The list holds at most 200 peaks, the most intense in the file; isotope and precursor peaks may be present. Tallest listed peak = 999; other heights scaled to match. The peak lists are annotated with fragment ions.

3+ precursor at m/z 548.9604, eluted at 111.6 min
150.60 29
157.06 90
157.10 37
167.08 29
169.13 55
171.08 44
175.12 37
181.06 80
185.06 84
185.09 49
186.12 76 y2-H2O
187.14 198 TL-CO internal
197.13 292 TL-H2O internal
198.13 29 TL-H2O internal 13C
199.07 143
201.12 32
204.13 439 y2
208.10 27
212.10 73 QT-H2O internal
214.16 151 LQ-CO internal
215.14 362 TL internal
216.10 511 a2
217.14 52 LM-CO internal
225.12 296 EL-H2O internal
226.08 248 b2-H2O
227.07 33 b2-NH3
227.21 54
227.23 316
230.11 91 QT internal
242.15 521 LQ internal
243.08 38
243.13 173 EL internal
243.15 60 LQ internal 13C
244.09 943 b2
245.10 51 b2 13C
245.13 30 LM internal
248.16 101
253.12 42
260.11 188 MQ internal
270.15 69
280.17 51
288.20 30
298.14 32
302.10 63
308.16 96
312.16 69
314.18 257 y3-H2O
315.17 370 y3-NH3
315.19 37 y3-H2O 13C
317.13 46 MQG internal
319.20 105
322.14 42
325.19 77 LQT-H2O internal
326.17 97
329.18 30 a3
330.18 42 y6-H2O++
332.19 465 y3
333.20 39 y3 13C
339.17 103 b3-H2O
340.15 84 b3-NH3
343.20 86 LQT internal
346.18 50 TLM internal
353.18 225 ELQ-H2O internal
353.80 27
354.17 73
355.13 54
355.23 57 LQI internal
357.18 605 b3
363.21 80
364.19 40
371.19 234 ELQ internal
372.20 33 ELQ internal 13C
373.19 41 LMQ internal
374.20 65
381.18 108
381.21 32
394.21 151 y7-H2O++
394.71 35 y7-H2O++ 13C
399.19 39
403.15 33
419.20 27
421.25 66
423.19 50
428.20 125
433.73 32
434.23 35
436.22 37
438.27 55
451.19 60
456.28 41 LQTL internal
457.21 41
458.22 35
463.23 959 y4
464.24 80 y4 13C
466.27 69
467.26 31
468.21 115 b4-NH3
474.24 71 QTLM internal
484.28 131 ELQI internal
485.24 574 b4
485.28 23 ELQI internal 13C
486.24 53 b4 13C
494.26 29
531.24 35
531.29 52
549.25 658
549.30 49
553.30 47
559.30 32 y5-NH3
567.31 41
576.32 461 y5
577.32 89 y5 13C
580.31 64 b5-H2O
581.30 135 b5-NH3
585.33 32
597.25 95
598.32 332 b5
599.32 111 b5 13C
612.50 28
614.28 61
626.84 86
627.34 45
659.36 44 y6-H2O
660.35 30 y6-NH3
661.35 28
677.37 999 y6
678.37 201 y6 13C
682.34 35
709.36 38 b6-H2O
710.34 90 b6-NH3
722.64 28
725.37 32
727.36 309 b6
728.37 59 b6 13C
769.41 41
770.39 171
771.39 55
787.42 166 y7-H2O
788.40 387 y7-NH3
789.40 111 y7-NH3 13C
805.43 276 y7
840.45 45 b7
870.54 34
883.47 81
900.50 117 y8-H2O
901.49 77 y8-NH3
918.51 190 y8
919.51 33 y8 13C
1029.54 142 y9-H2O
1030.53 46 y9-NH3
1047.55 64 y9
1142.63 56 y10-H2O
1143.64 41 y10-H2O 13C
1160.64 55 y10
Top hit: NELQIELQTLMQGK, 99%
Modified residues: none; Molecular formula: C70H121N19O24S; Theoretical neutral mass: 1643.8553 Da; Precursor error: +2.5 ppm; Bond coverage: 11 of 13; Protein's organism: Danio rerio; Precursor neutral mass: 1643.859 Da; Residues the ladder does not order: N1-E2, G13-K14

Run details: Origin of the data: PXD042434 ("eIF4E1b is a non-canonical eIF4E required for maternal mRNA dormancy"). The specimen is from Danio rerio. For digestion, trypsin was used. The spectra were recorded with HCD fragmentation.